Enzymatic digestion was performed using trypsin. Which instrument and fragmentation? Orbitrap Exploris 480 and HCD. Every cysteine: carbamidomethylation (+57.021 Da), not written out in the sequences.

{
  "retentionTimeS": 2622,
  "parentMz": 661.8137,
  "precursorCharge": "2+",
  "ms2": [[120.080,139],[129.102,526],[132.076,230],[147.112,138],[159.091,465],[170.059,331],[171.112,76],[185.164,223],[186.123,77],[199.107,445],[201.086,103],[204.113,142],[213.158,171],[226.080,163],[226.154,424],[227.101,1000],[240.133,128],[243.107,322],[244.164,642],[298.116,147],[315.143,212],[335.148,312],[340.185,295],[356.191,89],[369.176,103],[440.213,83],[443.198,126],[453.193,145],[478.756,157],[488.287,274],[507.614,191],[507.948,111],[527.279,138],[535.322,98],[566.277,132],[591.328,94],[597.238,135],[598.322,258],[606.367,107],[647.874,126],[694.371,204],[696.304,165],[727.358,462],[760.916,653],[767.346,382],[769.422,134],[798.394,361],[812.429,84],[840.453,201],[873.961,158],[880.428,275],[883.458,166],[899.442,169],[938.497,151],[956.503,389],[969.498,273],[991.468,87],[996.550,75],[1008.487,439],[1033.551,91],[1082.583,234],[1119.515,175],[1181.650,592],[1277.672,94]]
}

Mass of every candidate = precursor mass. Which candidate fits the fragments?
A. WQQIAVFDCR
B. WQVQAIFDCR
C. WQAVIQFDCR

Candidate A, WQQIAVFDCR. Series b and y, matched ions: 8 for A, 4 for B and 4 for C.

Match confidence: probable
Fragment matches: 335.148 is y2+, 597.238 is y4+, 696.304 is y5+, 767.346 is y6+, 880.428 is y7+, 1008.487 is y8+, 315.143 is b2+, 443.198 is b3+, 991.468 is y8-NH3+, 1119.515 is y9-NH3+, 298.116 is b2-NH3+, 120.080 is immonium F, 159.091 is immonium W